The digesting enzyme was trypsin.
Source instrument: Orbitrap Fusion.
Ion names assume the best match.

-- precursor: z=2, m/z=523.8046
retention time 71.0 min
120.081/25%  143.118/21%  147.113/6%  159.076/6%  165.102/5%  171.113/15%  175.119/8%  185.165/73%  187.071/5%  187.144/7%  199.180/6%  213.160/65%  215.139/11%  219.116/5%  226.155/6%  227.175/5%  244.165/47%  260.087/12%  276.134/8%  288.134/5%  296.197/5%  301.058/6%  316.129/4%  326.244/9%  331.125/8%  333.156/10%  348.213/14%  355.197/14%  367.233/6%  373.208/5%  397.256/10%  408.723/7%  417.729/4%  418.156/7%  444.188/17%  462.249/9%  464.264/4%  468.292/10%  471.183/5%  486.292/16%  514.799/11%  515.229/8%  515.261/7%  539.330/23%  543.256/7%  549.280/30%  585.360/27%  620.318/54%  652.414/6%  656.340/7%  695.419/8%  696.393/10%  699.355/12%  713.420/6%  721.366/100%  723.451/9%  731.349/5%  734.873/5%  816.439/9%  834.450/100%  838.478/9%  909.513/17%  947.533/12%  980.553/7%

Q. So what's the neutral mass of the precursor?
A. 1045.595 Da, the result of (m/z minus 1.00728) times 2.

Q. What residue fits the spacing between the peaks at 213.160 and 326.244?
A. Measured gap 113.084 versus residue mass 113.084: a match to leucine or isoleucine (L/I).

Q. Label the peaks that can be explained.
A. {"y(1)": 175.12, "y(4)": 462.25, "y(5)": 549.28, "y(6)": 620.32, "y(7)": 721.37, "y(8)": 834.45, "y(8)^2": 417.73, "y(9)": 947.53, "b(2)": 213.16, "b(3)": 326.24, "b(6)": 585.36, "y(8)-H2O": 816.44, "y(8)-H2O^2": 408.72, "a(2)": 185.17, "prec-H2O^2": 514.80, "AS internal": 159.08, "LT-CO internal": 187.14, "LL-CO internal": 199.18, "LT internal": 215.14, "LL internal": 227.18, "LTAS internal": 373.21}

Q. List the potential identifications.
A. VLLTASGVMR
Posterior probability: 99%
Alternatives: none found

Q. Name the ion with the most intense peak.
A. The annotation at m/z 834.450 is y(8), which stands for the last 8 residues (LTASGVMR), charge 1+.

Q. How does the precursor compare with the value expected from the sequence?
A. The expected m/z is 523.8050, making the error -0.7 ppm.

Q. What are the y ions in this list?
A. y1, y4, y5, y6, y7, y8 and y9.